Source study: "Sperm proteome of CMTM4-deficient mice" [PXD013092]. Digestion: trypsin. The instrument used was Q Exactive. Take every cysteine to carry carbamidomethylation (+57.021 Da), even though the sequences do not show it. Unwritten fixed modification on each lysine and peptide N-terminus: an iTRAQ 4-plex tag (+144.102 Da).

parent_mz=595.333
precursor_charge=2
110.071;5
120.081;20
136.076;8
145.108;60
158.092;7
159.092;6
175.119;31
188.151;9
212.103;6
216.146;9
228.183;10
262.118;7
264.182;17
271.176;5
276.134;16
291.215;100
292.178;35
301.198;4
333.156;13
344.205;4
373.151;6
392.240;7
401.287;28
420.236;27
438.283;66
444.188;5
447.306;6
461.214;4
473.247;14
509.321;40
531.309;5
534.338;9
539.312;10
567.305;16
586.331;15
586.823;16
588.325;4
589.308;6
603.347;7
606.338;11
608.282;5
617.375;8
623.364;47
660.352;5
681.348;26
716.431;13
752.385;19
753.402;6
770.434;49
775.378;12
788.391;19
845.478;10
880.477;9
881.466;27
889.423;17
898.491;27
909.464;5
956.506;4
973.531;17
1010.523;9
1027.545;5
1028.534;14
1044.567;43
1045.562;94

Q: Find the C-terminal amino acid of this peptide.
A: Lysine, i.e. K.

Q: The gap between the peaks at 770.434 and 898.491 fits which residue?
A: Difference 128.057, in line with glutamine (Q) (residue mass 128.059).

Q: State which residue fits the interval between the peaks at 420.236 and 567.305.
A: gap=147.069; residue=phenylalanine (F); residue mass=147.068

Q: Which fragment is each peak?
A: 291.22 = y1 +K; 438.28 = y2 +F; 509.32 = y3 +A; 623.36 = y4 +N; 770.43 = y5 +F; 898.49 = y6 +Q; 292.18 = b1 +F; 420.24 = b2 +Q; 567.31 = b3 +F; 681.35 = b4 +N; 752.39 = b5 +A; 606.34 = y4-NH3; 753.40 = y5-NH3; 881.47 = y6-NH3; 264.18 = a1; 392.24 = a2; 539.31 = a3; 586.33 = precursor-H2O 2+; 586.82 = precursor-NH3 2+; 262.12 = int(FN); 276.13 = int(QF); 333.16 = int(FNA); 461.21 = int(QFNA); 120.08 = immonium F; 145.11 = tag ion

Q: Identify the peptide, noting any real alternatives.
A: FQFNAFK
Reliability: 99%
Not ruled out: none in contention

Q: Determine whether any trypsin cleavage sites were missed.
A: No.

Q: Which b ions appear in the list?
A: b1, b2, b3, b4 and b5.

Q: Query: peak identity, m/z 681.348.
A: The ion b4 gives the peak at m/z 681.348; it corresponds to the first 4 residues (FQFN), charge 1+.